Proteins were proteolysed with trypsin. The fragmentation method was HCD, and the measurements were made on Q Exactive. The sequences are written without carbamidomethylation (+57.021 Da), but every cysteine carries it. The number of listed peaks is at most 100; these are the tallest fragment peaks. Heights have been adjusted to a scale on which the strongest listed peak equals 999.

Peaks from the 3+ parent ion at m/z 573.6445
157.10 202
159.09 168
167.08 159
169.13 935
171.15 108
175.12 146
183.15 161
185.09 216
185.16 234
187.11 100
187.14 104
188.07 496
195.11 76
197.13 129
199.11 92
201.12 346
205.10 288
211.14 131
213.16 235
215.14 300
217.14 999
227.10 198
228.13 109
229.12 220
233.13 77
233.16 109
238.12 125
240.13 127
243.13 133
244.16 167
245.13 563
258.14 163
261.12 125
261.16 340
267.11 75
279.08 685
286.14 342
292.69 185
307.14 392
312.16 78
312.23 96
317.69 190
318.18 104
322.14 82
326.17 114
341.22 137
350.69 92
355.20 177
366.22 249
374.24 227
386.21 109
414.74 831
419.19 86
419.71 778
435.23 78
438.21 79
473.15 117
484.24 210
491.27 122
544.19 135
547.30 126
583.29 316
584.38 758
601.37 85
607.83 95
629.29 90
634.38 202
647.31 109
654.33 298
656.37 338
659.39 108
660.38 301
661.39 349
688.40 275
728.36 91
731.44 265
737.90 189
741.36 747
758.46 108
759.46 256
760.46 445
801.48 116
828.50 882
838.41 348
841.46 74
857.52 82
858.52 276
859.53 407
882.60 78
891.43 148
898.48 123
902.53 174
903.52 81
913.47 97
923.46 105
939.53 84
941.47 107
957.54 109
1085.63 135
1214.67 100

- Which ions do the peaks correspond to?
  217.14 [a_2], 828.50 [y_7], 584.38 [y_5], 245.13 [b_2], 261.16 [y_2], 656.37 [y_11^2], 731.44 [y_6], 374.24 [y_3], 484.24 [internal PEKE], 737.90 [y_12^2], 292.69 [y_5^2], 355.20 [internal PEK], 244.16 [y_4^2], 891.43 [b_7], 341.22 [internal ILN], 1085.63 [y_9], 957.54 [y_8], 1214.67 [y_10], 728.36 [internal PEKEPF], 939.53 [y_8-H2O]

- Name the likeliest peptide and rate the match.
  LMYPEKEPFPILNK
Reliability: 99%